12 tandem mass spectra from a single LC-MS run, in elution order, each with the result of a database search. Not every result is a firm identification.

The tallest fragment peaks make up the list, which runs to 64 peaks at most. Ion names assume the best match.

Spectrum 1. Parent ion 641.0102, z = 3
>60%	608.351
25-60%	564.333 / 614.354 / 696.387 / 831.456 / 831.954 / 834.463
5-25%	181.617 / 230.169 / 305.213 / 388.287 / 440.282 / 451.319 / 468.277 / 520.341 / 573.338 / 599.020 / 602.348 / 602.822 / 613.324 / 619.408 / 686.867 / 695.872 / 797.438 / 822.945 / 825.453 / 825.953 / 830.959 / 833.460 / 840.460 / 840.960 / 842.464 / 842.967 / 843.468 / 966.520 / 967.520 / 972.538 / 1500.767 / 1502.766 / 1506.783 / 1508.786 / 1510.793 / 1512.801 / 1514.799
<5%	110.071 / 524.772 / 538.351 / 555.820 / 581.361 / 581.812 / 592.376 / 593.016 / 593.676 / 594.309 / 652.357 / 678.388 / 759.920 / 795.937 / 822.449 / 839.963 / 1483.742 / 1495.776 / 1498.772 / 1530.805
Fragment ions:
451.319 → y(1) +K[TMTpro]
613.324 → y(7)^2+
468.277 → b(1) +[TMTpro]-Y
581.361 → b(2) +I
696.387 → b(3) +D
797.438 → b(4) +T
524.772 → b(6)^2+ +HN
602.822 → b(7)^2+ +R
652.357 → b(8)^2+ +V
520.341 → y(2)-98
619.408 → y(3)-98
564.333 → y(7)-98^2+
594.309 → b(7)-17^2+
686.867 → b(9)-98^2+
440.282 → a(1)
608.351 → prec-98^3+
110.071 → immonium H
305.213 → tag ion
Rank 1: [TMTpro]-YIDTHNRVS[Phospho]K[TMTpro] - high
Calculated monoisotopic mass: 1920.0116 Da
Bond coverage: 8 of 9
Measured neutral mass: 1920.009 Da

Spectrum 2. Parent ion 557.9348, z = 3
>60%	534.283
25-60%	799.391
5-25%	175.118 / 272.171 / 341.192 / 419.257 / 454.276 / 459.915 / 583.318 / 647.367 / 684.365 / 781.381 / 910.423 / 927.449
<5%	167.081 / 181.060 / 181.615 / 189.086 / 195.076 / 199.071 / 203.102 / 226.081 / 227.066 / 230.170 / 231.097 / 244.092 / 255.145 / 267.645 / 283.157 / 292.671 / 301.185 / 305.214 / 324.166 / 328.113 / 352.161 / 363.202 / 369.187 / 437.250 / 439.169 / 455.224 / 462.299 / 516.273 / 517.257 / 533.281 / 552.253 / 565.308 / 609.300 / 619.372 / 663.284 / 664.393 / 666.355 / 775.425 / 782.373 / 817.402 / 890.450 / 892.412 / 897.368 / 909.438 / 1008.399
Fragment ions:
175.118 → y(1) +R
272.171 → y(2) +P
439.169 → y(3) +S[Phospho]
552.253 → y(4) +I
897.368 → y(7) +DTE
419.257 → b(1) +[TMTpro]-N
534.283 → b(2) +D
647.367 → b(3) +L
775.425 → b(4) +Q
890.450 → b(5) +D
255.145 → y(2)-17
341.192 → y(3)-98
454.276 → y(4)-98
583.318 → y(5)-98
663.284 → y(5)-18
684.365 → y(6)-98
799.391 → y(7)-98
927.449 → y(8)-98
1008.399 → y(8)-17
516.273 → b(2)-18
517.257 → b(2)-17
619.372 → a(3)
203.102 → int TE-28
231.097 → int TE
244.092 → int QD
305.214 → tag ion
Rank 1: [TMTpro]-NDLQDTEIS[Phospho]PR - high
Calculated monoisotopic mass: 1670.7837 Da
Bond coverage: 9 of 10
Measured neutral mass: 1670.783 Da

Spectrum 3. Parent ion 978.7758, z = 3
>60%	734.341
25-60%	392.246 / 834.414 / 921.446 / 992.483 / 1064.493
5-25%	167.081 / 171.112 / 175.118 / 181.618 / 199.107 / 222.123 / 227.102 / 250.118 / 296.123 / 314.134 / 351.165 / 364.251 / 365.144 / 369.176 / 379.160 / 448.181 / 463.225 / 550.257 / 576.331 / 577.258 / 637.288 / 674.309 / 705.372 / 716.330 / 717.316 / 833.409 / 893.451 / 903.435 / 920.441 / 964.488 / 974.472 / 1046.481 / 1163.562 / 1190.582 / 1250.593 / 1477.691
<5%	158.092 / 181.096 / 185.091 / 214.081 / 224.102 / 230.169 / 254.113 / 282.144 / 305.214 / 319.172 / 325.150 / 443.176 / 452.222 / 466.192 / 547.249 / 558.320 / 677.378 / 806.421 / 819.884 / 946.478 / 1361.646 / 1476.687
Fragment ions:
175.118 → y(1) +R
319.172 → y(3) +SG
463.225 → y(5) +GS
550.257 → y(6) +S
637.288 → y(7) +S
734.341 → y(8) +P
833.409 → y(9) +V
920.441 → y(10) +S
1064.493 → y(12) +SG
1163.562 → y(13) +V
1250.593 → y(14) +S
1476.687 → y(16) +PE
392.246 → b(1) +[TMTpro]-S
576.331 → b(3) +PS
705.372 → b(4) +E
834.414 → b(5) +E
921.446 → b(6) +S
992.483 → b(7) +A
1190.582 → b(9) +PT
158.092 → y(1)-17
716.330 → y(8)-18
717.316 → y(8)-17
1046.481 → y(12)-18
558.320 → b(3)-18
903.435 → b(6)-18
974.472 → b(7)-18
364.251 → a(1)
677.378 → a(4)
806.421 → a(5)
893.451 → a(6)
964.488 → a(7)
167.081 → int PS-18
171.112 → int PT-28
181.096 → int PT-18
185.091 → int PS
199.107 → int PT
227.102 → int PE
296.123 → int PSE-18
314.134 → int PSE
443.176 → int PSEE
305.214 → tag ion
1477.691 → y(16) isotope
Rank 1: [TMTpro]-SPSEESAPTTS[Phospho]PESVSGSVPSSGSSGR - fairly high / [TMTpro]-SPSEESAPTT[Phospho]SPESVSGSVPSSGSSGR - very low
Calculated monoisotopic mass: 2933.3100 Da
Bond coverage: 19 of 26
Measured neutral mass: 2933.306 Da

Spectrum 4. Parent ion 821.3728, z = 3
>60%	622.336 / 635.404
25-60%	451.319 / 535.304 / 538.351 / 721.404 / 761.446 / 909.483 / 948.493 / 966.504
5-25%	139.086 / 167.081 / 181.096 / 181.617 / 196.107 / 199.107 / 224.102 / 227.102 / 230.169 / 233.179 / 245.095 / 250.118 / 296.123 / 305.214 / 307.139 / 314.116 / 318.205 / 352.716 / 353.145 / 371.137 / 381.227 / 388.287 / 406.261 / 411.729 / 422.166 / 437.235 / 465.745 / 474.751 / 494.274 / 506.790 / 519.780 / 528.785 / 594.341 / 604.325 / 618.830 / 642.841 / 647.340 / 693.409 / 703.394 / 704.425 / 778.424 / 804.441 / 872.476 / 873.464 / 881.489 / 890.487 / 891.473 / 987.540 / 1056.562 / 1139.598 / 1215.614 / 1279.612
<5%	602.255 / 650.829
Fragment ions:
451.319 → y(1) +K[TMTpro]
538.351 → y(2) +S
635.404 → y(3) +P
318.205 → y(3)^2+
406.261 → b(1) +[TMTpro]-T
535.304 → b(2) +E
622.336 → b(3) +S
721.404 → b(4) +V
909.483 → b(6) +TS
966.504 → b(7) +G
704.425 → y(4)-98
352.716 → y(4)-98^2+
761.446 → y(5)-98
381.227 → y(5)-98^2+
890.487 → y(6)-98
987.540 → y(7)-98
494.274 → y(7)-98^2+
604.325 → b(3)-18
703.394 → b(4)-18
804.441 → b(5)-18
891.473 → b(6)-18
948.493 → b(7)-18
1279.612 → b(10)-98
594.341 → a(3)
693.409 → a(4)
881.489 → a(6)
199.107 → int PE-28
227.102 → int PE
245.095 → int PM[Oxidation]
305.214 → tag ion
Rank 1: [TMTpro]-TESVTSGPM[Oxidation]S[Phospho]PEGS[Phospho]PSK[TMTpro] - high
Calculated monoisotopic mass: 2461.0982 Da
Bond coverage: 9 of 16
Measured neutral mass: 2461.097 Da

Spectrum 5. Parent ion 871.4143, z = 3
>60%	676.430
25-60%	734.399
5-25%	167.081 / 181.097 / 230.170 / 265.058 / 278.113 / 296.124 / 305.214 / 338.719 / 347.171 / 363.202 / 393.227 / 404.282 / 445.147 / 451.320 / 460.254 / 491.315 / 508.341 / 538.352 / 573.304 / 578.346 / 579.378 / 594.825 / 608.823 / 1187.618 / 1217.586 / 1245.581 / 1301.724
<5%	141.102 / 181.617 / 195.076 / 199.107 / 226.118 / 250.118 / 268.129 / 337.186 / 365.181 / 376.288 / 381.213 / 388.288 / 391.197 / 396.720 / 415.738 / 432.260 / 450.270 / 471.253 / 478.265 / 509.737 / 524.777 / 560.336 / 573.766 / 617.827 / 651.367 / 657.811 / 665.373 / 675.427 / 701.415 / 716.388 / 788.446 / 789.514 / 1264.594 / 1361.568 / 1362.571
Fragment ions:
451.320 → y(1) +K[TMTpro]
508.341 → y(2) +G
579.378 → y(3) +A
676.430 → y(4) +P
338.719 → y(4)^2+
789.514 → y(5) +I
404.282 → b(1) +[TMTpro]-V
491.315 → b(2) +S
578.346 → b(3) +S
665.373 → b(4) +S
1361.568 → b(10)
617.827 → y(9)-17^2+
560.336 → b(3)-18
734.399 → b(5)-98
376.288 → a(1)
181.097 → int PT-18
199.107 → int PT
226.118 → int PQ
265.058 → int S[Phospho]P
305.214 → tag ion
1362.571 → b(10) isotope
Rank 1: [TMTpro]-VSSSS[Phospho]PQSGC[Carbamidomethyl]PS[Phospho]PTIPAGK[TMTpro] - medium / [TMTpro]-VSSSS[Phospho]PQSGC[Carbamidomethyl]PSPT[Phospho]IPAGK[TMTpro] - very low / [TMTpro]-VSSSSPQS[Phospho]GC[Carbamidomethyl]PS[Phospho]PTIPAGK[TMTpro] - very low / [TMTpro]-VSSSS[Phospho]PQS[Phospho]GC[Carbamidomethyl]PSPTIPAGK[TMTpro] - very low
Measured neutral mass: 2611.221 Da

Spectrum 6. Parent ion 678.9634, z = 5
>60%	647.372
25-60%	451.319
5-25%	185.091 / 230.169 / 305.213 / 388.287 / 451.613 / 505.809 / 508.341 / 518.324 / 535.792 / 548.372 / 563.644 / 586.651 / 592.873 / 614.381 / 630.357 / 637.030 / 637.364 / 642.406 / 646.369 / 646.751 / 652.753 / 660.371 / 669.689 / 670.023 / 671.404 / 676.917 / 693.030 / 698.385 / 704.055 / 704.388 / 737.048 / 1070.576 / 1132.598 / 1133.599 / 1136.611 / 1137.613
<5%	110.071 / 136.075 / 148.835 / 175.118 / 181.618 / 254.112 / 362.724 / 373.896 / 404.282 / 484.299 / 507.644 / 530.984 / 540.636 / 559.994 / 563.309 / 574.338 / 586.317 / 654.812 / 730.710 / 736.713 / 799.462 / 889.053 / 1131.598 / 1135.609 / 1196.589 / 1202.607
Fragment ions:
451.319 → y(1) +K[TMTpro]
614.381 → y(2) +Y
671.404 → y(3) +G
799.462 → y(4) +Q
1070.576 → y(7) +PSS
535.792 → y(7)^2+
404.282 → b(1) +[TMTpro]-V
518.324 → b(2) +N
592.873 → b(5)^2+ +PHK[TMTpro]
642.406 → b(6)^2+ +V
669.689 → b(13)^3+
736.713 → b(15)^3+ +SN
676.917 → b(7)-98^2+
110.071 → immonium H
136.075 → immonium Y
305.213 → tag ion
670.023 → b(13)^3+ isotope
737.048 → b(15)^3+ isotope
Rank 1: [TMTpro]-VNPHK[TMTpro]VS[Phospho]PASSVDSNIPSSQGYK[TMTpro] - fairly high
Calculated monoisotopic mass: 3389.7802 Da
Bond coverage: 11 of 22
Measured neutral mass: 3389.781 Da

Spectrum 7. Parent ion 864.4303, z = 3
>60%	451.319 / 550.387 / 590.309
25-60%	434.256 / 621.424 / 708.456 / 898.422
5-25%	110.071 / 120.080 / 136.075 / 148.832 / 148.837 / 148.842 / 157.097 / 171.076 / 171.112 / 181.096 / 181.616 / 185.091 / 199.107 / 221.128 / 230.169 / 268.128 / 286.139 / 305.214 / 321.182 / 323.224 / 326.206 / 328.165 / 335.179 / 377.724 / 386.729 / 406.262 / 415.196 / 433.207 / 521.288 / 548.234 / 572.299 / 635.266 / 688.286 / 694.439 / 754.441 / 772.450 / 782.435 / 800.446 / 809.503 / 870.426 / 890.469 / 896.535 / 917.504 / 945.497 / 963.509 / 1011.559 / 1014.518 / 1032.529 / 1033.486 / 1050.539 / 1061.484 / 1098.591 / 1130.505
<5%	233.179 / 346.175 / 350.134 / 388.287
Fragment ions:
451.319 → y(1) +K[TMTpro]
550.387 → y(2) +V
621.424 → y(3) +A
708.456 → y(4) +S
809.503 → y(5) +T
896.535 → y(6) +S
1011.559 → y(7) +D
1098.591 → y(8) +S
434.256 → b(1) +[TMTpro]-E
521.288 → b(2) +S
688.286 → b(3) +S[Phospho]
898.422 → b(5) +PL
1061.484 → b(6) +Y
590.309 → b(3)-98
800.446 → b(5)-98
963.509 → b(6)-98
1050.539 → b(7)-98
1130.505 → b(7)-18
406.262 → a(1)
870.426 → a(5)
1033.486 → a(6)
157.097 → int SP-28
171.112 → int AV
181.096 → int PT-18
185.091 → int SP
199.107 → int PT
268.128 → int SPT-18
286.139 → int SPT
328.165 → int PTF-18
346.175 → int PTF
350.134 → int FSD
433.207 → int SPTF
548.234 → int PTFSD
635.266 → int PTFSDS
120.080 → immonium F
136.075 → immonium Y
305.214 → tag ion
Rank 1: [TMTpro]-ESS[Phospho]PLYSPTFSDSTSAVK[TMTpro] - high
Calculated monoisotopic mass: 2590.2701 Da
Bond coverage: 13 of 17
Measured neutral mass: 2590.269 Da

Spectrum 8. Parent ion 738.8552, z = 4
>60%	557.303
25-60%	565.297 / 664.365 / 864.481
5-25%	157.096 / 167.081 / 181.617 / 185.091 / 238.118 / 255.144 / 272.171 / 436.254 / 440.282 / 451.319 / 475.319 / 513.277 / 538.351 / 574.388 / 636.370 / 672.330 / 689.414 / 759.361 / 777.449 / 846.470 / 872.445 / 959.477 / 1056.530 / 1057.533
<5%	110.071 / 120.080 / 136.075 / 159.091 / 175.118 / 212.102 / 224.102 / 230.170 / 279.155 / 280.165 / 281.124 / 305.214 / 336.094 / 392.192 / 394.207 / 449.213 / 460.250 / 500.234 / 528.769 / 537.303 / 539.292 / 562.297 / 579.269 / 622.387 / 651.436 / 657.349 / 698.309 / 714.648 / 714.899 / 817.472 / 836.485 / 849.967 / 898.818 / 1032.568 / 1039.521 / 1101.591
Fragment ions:
175.118 → y(1) +R
272.171 → y(2) +P
460.250 → y(4) +ST
557.303 → y(5) +P
279.155 → y(5)^2+
672.330 → y(6) +D
759.361 → y(7) +S
872.445 → y(8) +L
959.477 → y(9) +S
1056.530 → y(10) +P
528.769 → y(10)^2+
436.254 → b(1) +[TMTpro]-M
565.297 → b(2) +E
664.365 → b(3) +V
777.449 → b(4) +L
864.481 → b(5) +S
1032.568 → b(7) +PA
255.144 → y(2)-17
539.292 → y(5)-18
846.470 → b(5)-18
1101.591 → b(8)-98
537.303 → a(2)
636.370 → a(3)
836.485 → a(5)
157.096 → int SP-28
167.081 → int SP-18
185.091 → int SP
212.102 → int NP
336.094 → int PAS[Phospho]
500.234 → int PSLSD
305.214 → tag ion
1057.533 → y(10) isotope
Rank 1: [TMTpro]-MEVLSPAS[Phospho]PGGLSDGNPSLSDPSTPR - fairly high / [TMTpro]-MEVLSPASPGGLS[Phospho]DGNPSLSDPSTPR - very low
Calculated monoisotopic mass: 2951.3908 Da
Bond coverage: 15 of 25
Measured neutral mass: 2951.392 Da

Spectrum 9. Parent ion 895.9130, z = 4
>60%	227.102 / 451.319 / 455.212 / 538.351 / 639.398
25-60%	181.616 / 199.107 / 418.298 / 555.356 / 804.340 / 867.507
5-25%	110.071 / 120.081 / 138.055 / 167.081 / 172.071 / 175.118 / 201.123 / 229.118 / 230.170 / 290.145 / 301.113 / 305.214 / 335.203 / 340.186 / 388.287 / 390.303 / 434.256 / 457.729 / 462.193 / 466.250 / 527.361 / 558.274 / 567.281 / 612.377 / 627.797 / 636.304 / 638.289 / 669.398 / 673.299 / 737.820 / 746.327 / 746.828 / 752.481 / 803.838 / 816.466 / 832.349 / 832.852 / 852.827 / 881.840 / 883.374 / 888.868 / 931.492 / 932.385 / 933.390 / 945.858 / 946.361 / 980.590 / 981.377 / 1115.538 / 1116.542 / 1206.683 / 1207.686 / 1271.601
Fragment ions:
451.319 → y(1) +K[TMTpro]
538.351 → y(2) +S
639.398 → y(3) +T
752.481 → y(4) +L
867.507 → y(5) +D
434.256 → y(5)^2+
980.590 → y(6) +L
1206.683 → y(8) +PE
418.298 → b(1) +[TMTpro]-L
555.356 → b(2) +H
612.377 → b(3) +G
669.398 → b(4) +G
335.203 → b(4)^2+
816.466 → b(5) +F
931.492 → b(6) +D
466.250 → b(6)^2+
852.827 → b(12)^2+
945.858 → b(14)^2+ +GE
981.377 → b(15)^2+ +A
1115.538 → b(8)-98
558.274 → b(8)-98^2+
638.289 → b(9)-98^2+
746.327 → b(11)-98^2+
803.838 → b(12)-98^2+
832.349 → b(13)-98^2+
932.385 → b(15)-98^2+
390.303 → a(1)
527.361 → a(2)
172.071 → int NG
199.107 → int EP-28
201.123 → int LD-28
227.102 → int EP
229.118 → int LD
301.113 → int NGE
340.186 → int PEL
455.212 → int PELD
110.071 → immonium H
120.081 → immonium F
305.214 → tag ion
746.828 → b(11)-98^2+ isotope
804.340 → b(12)-98^2+ isotope
832.852 → b(13)-98^2+ isotope
946.361 → b(14)^2+ isotope
1116.542 → b(8)-98 isotope
1207.686 → y(8) isotope
Rank 1: [TMTpro]-LHGGFDS[Phospho]DC[Carbamidomethyl]SEDGEALNGEPELDLTSK[TMTpro] - fairly high / [TMTpro]-LHGGFDSDC[Carbamidomethyl]S[Phospho]EDGEALNGEPELDLTSK[TMTpro] - very low
Calculated monoisotopic mass: 3579.6209 Da
Bond coverage: 16 of 26
Measured neutral mass: 3579.623 Da

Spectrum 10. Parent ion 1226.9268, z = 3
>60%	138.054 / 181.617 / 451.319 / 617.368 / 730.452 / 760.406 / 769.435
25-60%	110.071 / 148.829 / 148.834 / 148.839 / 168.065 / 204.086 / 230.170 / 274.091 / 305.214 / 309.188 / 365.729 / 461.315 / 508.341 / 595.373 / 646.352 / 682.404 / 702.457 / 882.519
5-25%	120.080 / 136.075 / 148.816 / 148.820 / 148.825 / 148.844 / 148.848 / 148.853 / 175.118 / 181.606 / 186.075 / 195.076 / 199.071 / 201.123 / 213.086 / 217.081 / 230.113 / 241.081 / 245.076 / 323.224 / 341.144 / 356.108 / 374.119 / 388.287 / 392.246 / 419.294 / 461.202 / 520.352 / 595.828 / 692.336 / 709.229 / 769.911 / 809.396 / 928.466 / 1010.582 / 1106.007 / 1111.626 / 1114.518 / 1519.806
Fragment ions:
451.319 → y(1) +K[TMTpro]
508.341 → y(2) +G
595.373 → y(3) +S
682.404 → y(4) +S
769.435 → y(5) +S
882.519 → y(6) +L
1010.582 → y(7) +Q
1111.626 → y(8) +T
461.315 → b(1) +[TMTpro]-R
809.396 → b(11)^2+
617.368 → b(3)-98
309.188 → b(3)-98^2+
730.452 → b(4)-98
365.729 → b(4)-98^2+
595.828 → b(8)-98^2+
646.352 → b(9)-98^2+
1519.806 → b(11)-98
760.406 → b(11)-98^2+
1114.518 → b(17)-98^2+
520.352 → a(2)
201.123 → int LS
217.081 → int DE-28
230.113 → int TQ
245.076 → int DE
356.108 → int DEE-18
374.119 → int DEE
461.202 → int PSFE
120.080 → immonium F
136.075 → immonium Y
305.214 → tag ion
Rank 1: [TMTpro]-RSS[Phospho]LPSFETLDYGDEEDIETQLSSSGK[TMTpro] - low / [TMTpro]-RS[Phospho]SLPSFETLDYGDEEDIETQLSSSGK[TMTpro] - low
Measured neutral mass: 3677.759 Da

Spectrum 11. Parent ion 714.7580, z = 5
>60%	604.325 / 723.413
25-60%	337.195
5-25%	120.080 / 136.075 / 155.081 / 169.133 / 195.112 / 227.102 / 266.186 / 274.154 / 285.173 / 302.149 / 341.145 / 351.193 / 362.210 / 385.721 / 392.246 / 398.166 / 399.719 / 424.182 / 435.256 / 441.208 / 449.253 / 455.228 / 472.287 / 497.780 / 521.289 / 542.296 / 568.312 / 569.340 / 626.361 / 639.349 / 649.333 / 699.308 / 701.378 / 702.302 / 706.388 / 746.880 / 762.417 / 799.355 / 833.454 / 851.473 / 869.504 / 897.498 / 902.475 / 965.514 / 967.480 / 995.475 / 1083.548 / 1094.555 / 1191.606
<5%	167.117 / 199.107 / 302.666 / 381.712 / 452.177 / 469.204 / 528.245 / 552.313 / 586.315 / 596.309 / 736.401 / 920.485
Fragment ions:
472.287 → y(4)
569.340 → y(5) +P
285.173 → y(5)^2+
626.361 → y(6) +G
723.413 → y(7) +P
362.210 → y(7)^2+
851.473 → y(9) +GA
965.514 → y(10) +N
1094.555 → y(11) +E
1191.606 → y(12) +P
596.309 → y(12)^2+
746.880 → y(15)^2+ +PGF
392.246 → b(1) +[TMTpro]-S
521.289 → b(2) +E
702.302 → b(3) +T[Phospho]
799.355 → b(4) +P
995.475 → b(6) +PV
552.313 → y(5)-17
706.388 → y(7)-17
833.454 → y(9)-18
604.325 → b(3)-98
701.378 → b(4)-98
897.498 → b(6)-98
967.480 → a(6)
155.081 → int PG
167.117 → int PP-28
195.112 → int PP
199.107 → int PE-28
227.102 → int PE
302.149 → int PGF
341.145 → int PEN
398.166 → int PENG
455.228 → int PPPY
469.204 → int PENGA
528.245 → int PGFPE
542.296 → int PPYLA
568.312 → int PPPYL
639.349 → int PPPYLA
649.333 → int PPPPPY
120.080 → immonium F
136.075 → immonium Y
Rank 1: [TMTpro]-SET[Phospho]PPVPPPPPYLASYPGFPENGAPGPPISR - fairly high
Calculated monoisotopic mass: 3568.7604 Da
Bond coverage: 14 of 30
Measured neutral mass: 3568.754 Da

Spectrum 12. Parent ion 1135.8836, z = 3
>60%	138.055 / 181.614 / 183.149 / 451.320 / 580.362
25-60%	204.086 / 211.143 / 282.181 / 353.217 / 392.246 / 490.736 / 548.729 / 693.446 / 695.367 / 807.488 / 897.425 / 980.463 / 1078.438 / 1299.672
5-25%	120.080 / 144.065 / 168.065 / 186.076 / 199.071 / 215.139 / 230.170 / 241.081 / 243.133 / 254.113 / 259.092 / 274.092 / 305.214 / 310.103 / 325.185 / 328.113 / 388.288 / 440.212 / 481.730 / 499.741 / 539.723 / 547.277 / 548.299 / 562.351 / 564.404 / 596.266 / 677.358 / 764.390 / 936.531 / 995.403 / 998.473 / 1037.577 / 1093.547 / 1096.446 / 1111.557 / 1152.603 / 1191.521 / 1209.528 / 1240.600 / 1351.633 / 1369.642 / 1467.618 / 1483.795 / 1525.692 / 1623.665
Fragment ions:
451.320 → y(1) +K[TMTpro]
580.362 → y(2) +E
693.446 → y(3) +L
807.488 → y(4) +N
936.531 → y(5) +E
1037.577 → y(6) +T
1152.603 → y(7) +D
1299.672 → y(8) +F
1483.795 → y(10) +AI
392.246 → b(1) +[TMTpro]-S
995.403 → b(6)
1096.446 → b(7) +T
1209.528 → b(8) +L
1467.618 → b(10) +EE
562.351 → y(2)-18
548.299 → b(3)-98
695.367 → b(4)-98
897.425 → b(6)-98
998.473 → b(7)-98
1078.438 → b(7)-18
1111.557 → b(8)-98
1191.521 → b(8)-18
1240.600 → b(9)-98
1369.642 → b(10)-98
1623.665 → b(12)-18
183.149 → int PI-28
211.143 → int PI
215.139 → int TL
241.081 → int EE-18
243.133 → int LE
259.092 → int EE
282.181 → int PIA
353.217 → int PIAA
120.080 → immonium F
305.214 → tag ion
Rank 1: [TMTpro]-SSS[Phospho]FSDTLEESSPIAAIFDTENLEK[TMTpro] - low / [TMTpro]-SS[Phospho]SFSDTLEESSPIAAIFDTENLEK[TMTpro] - very low / [TMTpro]-SSSFS[Phospho]DTLEESSPIAAIFDTENLEK[TMTpro] - very low
Measured neutral mass: 3404.629 Da

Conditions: Origin (species): Homo sapiens. Sample conditions: strain: RPE1; material: cells; tmt mix: wild type and Cdh1 mutant, barasertib and untreated. Proteins were cut into peptides with trypsin. Fragmentation: HCD; instrument: Orbitrap Eclipse.